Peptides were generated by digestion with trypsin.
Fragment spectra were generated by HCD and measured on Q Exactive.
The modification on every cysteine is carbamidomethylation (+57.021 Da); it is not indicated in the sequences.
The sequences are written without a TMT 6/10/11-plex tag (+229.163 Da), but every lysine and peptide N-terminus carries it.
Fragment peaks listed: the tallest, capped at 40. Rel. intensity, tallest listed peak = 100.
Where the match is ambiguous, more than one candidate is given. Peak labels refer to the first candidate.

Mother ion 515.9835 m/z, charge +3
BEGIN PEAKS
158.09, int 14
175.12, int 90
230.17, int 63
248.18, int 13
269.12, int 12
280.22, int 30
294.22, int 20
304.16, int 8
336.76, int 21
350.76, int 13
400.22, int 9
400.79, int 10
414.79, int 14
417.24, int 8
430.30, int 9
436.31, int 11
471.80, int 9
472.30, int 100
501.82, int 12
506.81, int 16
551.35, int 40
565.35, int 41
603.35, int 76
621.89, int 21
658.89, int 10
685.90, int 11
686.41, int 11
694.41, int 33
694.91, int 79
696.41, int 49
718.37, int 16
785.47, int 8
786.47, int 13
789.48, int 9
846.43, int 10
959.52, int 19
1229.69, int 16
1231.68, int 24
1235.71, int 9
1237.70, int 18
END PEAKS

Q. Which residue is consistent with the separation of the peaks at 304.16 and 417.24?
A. The observed gap, 113.08, agrees with the residue mass of leucine or isoleucine (L/I), 113.08.

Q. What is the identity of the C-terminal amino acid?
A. It is arginine (R).

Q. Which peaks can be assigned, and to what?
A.
ion	m/z
y1	175.12
y2	304.16
y3	417.24
y5	603.35
y6	718.37
y7	846.43
y8	959.52
b1²⁺	294.22
b2²⁺	350.76
b3²⁺	414.79
b4²⁺	472.30
b6²⁺	565.35
b7²⁺	621.89
b8²⁺	686.41
y1-NH3	158.09
y3-NH3	400.22
b5-H2O²⁺	506.81
cleaved tag	230.17

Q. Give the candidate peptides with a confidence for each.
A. {"KLQDSVLER": "99%"}

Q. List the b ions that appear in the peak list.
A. b1, b2, b3, b4, b6, b7 and b8.

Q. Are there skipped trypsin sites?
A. 1 skipped, after K1.

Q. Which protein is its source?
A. Golgi phosphoprotein 3-like (GOLPH3L, Q9H4A5), residues 202 to 210.

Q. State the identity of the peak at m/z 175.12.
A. The peak at m/z 175.12 is the ion y1, which here means the last residue (R), charge 1+.